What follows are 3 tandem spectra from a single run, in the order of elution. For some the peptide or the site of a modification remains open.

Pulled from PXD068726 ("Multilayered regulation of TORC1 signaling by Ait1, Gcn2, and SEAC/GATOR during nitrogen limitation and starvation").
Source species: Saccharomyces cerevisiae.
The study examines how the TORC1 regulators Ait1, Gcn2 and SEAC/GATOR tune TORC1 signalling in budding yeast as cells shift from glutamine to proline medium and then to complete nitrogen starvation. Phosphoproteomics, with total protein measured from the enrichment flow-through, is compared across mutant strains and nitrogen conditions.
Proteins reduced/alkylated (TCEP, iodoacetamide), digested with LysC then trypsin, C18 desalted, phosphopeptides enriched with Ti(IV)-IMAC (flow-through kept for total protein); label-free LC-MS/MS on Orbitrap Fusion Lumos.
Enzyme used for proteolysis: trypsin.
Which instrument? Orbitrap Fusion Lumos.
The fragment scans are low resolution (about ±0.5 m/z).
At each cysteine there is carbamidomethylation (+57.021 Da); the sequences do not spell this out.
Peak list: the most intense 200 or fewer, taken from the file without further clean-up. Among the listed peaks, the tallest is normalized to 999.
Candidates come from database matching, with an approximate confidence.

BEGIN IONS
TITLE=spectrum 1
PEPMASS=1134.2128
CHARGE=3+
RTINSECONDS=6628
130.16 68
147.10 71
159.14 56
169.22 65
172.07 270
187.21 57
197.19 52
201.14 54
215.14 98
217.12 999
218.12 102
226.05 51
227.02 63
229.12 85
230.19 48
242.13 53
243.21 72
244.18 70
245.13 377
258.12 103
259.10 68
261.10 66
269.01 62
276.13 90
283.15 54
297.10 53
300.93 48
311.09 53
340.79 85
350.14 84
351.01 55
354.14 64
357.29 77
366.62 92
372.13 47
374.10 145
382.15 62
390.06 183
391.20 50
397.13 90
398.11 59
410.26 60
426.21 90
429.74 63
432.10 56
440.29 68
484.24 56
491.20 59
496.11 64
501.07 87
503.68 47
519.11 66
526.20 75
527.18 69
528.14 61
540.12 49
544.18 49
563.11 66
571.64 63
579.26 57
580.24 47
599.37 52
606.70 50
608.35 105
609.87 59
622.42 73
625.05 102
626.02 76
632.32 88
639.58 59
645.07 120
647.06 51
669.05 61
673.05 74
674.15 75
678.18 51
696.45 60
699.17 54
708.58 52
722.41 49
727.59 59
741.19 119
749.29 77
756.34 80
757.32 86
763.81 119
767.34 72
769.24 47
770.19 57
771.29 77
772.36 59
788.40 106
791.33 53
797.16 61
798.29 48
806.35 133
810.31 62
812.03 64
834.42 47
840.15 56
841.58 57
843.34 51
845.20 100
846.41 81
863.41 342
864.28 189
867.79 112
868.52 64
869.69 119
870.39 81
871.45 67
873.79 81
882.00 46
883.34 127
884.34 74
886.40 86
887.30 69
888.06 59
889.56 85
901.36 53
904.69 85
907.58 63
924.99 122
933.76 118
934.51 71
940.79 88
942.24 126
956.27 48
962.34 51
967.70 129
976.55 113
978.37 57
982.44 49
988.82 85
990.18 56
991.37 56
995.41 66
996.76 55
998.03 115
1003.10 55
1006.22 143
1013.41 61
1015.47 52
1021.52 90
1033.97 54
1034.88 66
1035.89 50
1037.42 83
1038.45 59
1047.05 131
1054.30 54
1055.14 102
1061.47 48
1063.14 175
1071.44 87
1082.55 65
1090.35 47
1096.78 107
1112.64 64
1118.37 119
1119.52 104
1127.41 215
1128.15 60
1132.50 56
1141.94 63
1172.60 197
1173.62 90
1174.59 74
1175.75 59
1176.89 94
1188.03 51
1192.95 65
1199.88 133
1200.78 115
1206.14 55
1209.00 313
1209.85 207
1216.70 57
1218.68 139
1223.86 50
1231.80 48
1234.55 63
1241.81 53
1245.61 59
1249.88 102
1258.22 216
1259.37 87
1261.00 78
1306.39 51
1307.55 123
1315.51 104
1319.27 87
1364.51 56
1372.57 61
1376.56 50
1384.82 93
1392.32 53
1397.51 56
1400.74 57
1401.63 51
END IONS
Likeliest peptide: MLEEGNNVYEIQDLEKRS[Phospho]PVIGSSLENEK (99%)
Molecular formula: C141H231N38O55PS
Share of listed intensity explained: 23%
Species: Saccharomyces cerevisiae
Annotated peaks: y1 (147.10), y2 (276.13), y3 (390.06), y5 (632.32), y7 (806.35), y8 (863.41), y9 (976.55), y11 (1172.60), y16^2+ (933.76), y18^2+ (1055.14), b2 (245.13), b3 (374.10), b15^2+ (889.56), y2-18 (258.12), y3-18 (372.13), y18-98^2+ (1006.22), y21-98^2+ (1209.00), a2 (217.12), b7 or y7-18 (788.40), y3 M+1 (391.20), y8 M+1 (864.28), y11 M+1 (1173.62)

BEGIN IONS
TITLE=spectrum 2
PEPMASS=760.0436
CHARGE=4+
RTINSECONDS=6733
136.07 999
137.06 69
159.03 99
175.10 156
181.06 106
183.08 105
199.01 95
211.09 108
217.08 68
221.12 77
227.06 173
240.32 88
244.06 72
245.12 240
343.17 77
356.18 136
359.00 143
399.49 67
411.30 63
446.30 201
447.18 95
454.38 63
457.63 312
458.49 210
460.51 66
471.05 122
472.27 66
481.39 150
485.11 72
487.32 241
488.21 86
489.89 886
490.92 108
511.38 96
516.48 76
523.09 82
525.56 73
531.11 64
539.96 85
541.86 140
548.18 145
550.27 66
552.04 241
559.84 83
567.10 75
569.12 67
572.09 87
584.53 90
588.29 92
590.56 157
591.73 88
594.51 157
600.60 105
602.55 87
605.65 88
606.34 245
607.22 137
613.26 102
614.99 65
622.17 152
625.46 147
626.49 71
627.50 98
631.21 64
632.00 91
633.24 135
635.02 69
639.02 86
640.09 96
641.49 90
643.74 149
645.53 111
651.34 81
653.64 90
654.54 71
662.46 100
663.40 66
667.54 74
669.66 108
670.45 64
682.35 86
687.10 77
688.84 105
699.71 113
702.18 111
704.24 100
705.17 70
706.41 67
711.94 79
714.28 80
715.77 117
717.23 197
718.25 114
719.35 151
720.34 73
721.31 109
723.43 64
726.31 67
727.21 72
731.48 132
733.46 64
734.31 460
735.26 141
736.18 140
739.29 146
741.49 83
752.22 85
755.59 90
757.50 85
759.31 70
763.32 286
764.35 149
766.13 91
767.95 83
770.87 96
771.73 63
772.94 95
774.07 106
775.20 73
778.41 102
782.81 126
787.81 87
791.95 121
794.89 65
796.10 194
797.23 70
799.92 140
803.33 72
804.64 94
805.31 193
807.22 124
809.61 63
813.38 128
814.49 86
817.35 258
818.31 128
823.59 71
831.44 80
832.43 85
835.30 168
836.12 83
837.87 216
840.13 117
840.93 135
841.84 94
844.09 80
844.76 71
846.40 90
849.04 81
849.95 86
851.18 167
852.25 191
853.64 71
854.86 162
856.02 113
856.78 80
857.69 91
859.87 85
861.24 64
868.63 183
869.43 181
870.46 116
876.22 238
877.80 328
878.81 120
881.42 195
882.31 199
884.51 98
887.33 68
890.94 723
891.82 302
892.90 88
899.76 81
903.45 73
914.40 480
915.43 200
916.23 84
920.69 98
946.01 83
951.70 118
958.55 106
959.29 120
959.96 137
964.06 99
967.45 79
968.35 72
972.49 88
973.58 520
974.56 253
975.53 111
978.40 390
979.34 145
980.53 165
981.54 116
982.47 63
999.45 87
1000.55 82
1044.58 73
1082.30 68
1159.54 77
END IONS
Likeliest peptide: S[Phospho]DEEHT[Phospho]FETADAGSSATYPM[Oxidation]QCSALR (30%) or S[Phospho]DEEHTFET[Phospho]ADAGSSATYPM[Oxidation]QCSALR (15%) or SDEEHTFET[Phospho]ADAGS[Phospho]SATYPM[Oxidation]QCSALR (5%) or SDEEHTFET[Phospho]ADAGSS[Phospho]ATYPM[Oxidation]QCSALR (5%) or anything else (45%)
These differ only in where the modification sits.
Annotated peaks (top candidate): y1 (175.10), y4 (446.30), y5 (606.34), y6 (734.31), y7 (881.42), y8 (978.40), y8^2+ (489.89), y14^2+ (772.94), y5-18 (588.29), b4-18 (523.09), Imm-Y (136.07), y6 M+1 (735.26), y8 M+1 (979.34)

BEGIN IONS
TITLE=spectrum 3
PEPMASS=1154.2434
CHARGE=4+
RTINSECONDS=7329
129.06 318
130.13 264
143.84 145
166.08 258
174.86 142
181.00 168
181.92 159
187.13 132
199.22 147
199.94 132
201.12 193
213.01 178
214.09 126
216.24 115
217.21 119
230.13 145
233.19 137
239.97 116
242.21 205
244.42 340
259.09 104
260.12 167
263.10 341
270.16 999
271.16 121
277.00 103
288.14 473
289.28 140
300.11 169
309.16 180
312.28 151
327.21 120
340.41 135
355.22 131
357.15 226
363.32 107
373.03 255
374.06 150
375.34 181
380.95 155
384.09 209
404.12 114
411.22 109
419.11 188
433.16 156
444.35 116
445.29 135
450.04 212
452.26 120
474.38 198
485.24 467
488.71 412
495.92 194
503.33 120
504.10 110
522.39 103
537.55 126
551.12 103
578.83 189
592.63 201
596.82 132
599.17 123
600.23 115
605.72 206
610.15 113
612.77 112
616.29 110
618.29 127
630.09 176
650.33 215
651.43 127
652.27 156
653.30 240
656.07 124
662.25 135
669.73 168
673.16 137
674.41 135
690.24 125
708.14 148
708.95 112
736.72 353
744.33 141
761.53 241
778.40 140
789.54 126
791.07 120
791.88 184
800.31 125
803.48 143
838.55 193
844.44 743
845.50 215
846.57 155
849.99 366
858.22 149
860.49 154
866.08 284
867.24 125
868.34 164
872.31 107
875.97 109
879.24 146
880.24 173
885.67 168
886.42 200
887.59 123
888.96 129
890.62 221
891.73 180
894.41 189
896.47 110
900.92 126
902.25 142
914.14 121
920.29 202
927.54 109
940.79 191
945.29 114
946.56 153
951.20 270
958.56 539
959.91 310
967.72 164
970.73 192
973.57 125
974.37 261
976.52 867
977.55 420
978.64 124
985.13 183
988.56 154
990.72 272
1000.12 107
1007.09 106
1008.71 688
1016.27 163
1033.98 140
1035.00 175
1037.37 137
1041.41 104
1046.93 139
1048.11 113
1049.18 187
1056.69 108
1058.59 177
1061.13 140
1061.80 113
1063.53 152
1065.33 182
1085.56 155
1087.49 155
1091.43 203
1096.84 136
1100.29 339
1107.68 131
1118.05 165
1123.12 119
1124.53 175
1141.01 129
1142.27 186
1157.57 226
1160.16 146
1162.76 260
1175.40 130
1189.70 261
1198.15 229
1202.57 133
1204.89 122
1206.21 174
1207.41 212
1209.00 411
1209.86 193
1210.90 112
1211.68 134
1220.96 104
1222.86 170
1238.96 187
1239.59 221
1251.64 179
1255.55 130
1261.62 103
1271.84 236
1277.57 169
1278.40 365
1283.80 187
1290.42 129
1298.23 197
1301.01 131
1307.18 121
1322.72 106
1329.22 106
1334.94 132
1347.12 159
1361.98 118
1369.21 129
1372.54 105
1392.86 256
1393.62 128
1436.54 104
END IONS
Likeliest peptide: no confident match